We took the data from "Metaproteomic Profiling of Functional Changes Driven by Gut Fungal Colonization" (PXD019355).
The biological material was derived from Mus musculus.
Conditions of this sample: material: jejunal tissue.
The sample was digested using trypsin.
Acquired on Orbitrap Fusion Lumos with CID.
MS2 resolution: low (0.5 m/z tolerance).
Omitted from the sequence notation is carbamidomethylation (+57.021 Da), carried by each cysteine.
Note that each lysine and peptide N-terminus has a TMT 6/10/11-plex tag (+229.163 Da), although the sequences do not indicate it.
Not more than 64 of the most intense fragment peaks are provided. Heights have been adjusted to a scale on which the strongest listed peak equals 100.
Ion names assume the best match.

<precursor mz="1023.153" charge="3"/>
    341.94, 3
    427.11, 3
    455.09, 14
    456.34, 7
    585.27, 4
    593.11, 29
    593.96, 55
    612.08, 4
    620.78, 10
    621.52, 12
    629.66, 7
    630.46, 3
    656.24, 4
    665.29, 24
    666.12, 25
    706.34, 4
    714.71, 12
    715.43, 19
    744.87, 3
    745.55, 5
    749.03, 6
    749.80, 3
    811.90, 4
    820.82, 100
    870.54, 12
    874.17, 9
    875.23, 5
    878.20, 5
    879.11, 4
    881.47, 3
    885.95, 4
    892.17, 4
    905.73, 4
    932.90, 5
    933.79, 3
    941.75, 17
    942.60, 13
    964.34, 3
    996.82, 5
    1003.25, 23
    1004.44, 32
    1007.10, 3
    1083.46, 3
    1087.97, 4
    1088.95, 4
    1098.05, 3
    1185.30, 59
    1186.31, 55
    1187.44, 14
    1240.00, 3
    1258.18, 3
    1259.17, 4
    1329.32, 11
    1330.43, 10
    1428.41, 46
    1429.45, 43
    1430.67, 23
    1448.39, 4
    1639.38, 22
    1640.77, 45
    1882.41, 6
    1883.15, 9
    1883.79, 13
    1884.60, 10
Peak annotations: 593.11 y11^2, 593.96 b9^2, 656.24 b4-H2O, 665.29 b11^2, 714.71 y13^2 or b12^2, 749.03 y7, 820.82 b14^2, 874.17 b6, 875.23 b6+i, 878.20 y8, 879.11 y8+i, 941.75 b16^2, 1003.25 b7, 1185.30 y11, 1186.31 y11+i, 1329.32 b11, 1330.43 b11+i, 1428.41 b12, 1429.45 b12+i, 1639.38 y15, 1640.77 b14
Putative IDs:
- DEVTAEEPSAAVPDEIPPLEGDEDASR, probability 90%
Modified residues: only the fixed ones
Calculated mass: 3066.4356 Da
Explained intensity: 64%
Cleavages seen: 9 of 26
Protein: Heat shock protein HSP 90-beta (Hsp90ab1, P11499)
Protein positions: 693-719
Organism: Mus musculus
Precursor neutral mass: 3066.437 Da
Cleavage: one end was not made by the enzyme
Residues whose order the peaks leave open: D1-E6, P8-S9, P13-D14, E15-I16, P17-L19, G21-R27